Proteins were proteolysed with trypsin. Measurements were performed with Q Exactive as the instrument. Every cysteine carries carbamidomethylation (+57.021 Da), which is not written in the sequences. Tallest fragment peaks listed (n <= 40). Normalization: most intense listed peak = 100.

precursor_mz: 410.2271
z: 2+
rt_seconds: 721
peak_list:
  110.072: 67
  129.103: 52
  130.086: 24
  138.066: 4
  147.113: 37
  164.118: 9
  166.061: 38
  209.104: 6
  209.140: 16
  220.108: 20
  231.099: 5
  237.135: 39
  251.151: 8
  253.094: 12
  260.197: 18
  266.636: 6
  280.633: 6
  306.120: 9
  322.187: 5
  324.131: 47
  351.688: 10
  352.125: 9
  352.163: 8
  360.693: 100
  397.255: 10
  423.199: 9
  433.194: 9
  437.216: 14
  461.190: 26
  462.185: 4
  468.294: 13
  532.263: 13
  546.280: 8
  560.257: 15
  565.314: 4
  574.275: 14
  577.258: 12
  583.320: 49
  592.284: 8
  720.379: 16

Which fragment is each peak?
[(147.113, "y1 +K"), (260.197, "y2 +L"), (397.255, "y3 +H"), (468.294, "y4 +A"), (583.320, "y5 +D"), (720.379, "y6 +H"), (360.693, "y6++"), (237.135, "b2 +VH"), (352.163, "b3 +D"), (423.199, "b4 +A"), (560.257, "b5 +H"), (280.633, "b5++"), (129.103, "y1-H2O"), (130.086, "y1-NH3"), (565.314, "y5-H2O"), (351.688, "y6-H2O++"), (209.140, "a2"), (532.263, "a5"), (209.104, "internal AH"), (251.151, "internal HL"), (253.094, "internal HD"), (322.187, "internal AHL"), (324.131, "internal HDA"), (437.216, "internal DAHL"), (461.190, "internal HDAH"), (110.072, "imm(H)")]

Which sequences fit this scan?
VHDAHLK 99%